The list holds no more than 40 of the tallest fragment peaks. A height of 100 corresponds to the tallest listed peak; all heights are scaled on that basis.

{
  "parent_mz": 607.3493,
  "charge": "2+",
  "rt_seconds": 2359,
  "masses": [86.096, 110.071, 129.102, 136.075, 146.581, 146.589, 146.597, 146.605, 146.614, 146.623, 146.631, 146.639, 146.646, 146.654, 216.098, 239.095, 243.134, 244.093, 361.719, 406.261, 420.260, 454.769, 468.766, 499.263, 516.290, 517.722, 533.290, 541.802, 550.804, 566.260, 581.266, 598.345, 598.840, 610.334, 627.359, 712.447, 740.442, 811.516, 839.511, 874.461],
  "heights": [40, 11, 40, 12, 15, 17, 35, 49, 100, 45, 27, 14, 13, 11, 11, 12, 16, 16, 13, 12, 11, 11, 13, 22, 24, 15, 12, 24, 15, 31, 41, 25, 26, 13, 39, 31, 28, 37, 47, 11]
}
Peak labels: 499.263 is b5, 627.359 is b6 +K, 740.442 is b7 +I, 839.511 is b8 +V, 420.260 is b8(2+), 541.802 is b10(2+) +NE, 243.134 is y2-H2O, 610.334 is b6-NH3, 361.719 is b7-H2O(2+), 468.766 is b9-NH3(2+), 533.290 is b10-NH3(2+), 712.447 is a7, 811.516 is a8, 598.345 is parent-H2O(2+), 598.840 is parent-NH3(2+), 86.096 is immonium L/I
Sequences that fit: {"RPSTGKIVNEL": "very high"}
Elemental formula: C52H92N16O17
Mass error: +1.2 ppm
Bond coverage: 5 of 10
Species: Homo sapiens
Measured neutral mass: 1212.684 Da
Residues the ladder does not order: R1-G5, N9-E10

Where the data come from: The analysed material came from Homo sapiens. Experimental condition: run type: fraction series; strain: SK-N-MC expressing HLA-A*02:01; material: cells; health: Ewing sarcoma; treatment: interferon gamma; dose: 100 IU/mL; time: 24 h; extract: HLA class I peptides (bb7.2 immunoprecipitation); fraction: 6. Note that the peptides were measured with no protease digestion. Which instrument and fragmentation? Orbitrap Fusion and HCD.